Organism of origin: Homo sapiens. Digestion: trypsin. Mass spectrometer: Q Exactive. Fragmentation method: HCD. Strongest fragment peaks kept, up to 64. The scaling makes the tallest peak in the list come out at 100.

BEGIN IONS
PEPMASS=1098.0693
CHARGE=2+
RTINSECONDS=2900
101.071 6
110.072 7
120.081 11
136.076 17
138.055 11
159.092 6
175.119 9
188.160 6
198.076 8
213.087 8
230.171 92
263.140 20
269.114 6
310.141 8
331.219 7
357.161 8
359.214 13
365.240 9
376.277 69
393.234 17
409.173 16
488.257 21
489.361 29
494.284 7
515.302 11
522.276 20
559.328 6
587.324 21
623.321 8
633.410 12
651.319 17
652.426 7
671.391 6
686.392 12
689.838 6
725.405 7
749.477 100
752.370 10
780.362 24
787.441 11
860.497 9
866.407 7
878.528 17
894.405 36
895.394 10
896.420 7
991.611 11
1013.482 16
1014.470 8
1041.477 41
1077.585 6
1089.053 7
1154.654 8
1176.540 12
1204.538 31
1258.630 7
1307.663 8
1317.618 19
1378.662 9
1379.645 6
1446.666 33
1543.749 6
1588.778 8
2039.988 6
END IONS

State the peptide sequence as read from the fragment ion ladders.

The precursor at m/z 1098.0693 with charge 2+ has a neutral mass of 2194.124 Da.

y series, C-terminal residue first, counted from water plus a proton (19.018):
y1 376.277: +357.259 = K(+229.16)
y2 489.361: +113.084 = L/I
y3 652.426: +163.065 = Y
y4 749.477: +97.051 = P
y5 878.528: +129.051 = E
y6 991.611: +113.083 = L/I
Remainder from the last y ion to MH+: 1203.52 = an unresolved gap

b series, read from the N-terminus, starting from a proton (1.007):
b1 393.234: +392.227 = Y with the terminal +229.16
b2 522.276: +129.042 = E
b3 651.319: +129.043 = E
b4 780.362: +129.043 = E
b5 894.405: +114.043 = N
b6 1041.477: +147.072 = F
b7 1204.538: +163.061 = Y
b8 1317.618: +113.080 = L/I
b9 1446.666: +129.048 = E

The matching sequence is [TMT6plex]-YEEENFYLEPYLK[TMT6plex], which has a calculated mass of 2194.124 Da. The mass differences alone cannot distinguish L from I.

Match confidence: confident
Identified fragments:
* 376.28 = y1
* 489.36 = y2
* 652.43 = y3
* 749.48 = y4
* 878.53 = y5
* 991.61 = y6
* 393.23 = b1
* 522.28 = b2
* 651.32 = b3
* 780.36 = b4
* 894.41 = b5
* 1041.48 = b6
* 1204.54 = b7
* 1317.62 = b8
* 1446.67 = b9
* 365.24 = a1
* 494.28 = a2
* 623.32 = a3
* 752.37 = a4
* 866.41 = a5
* 1013.48 = a6
* 1176.54 = a7
* 120.08 = Imm-F
* 136.08 = Imm-Y
* 230.17 = tag ion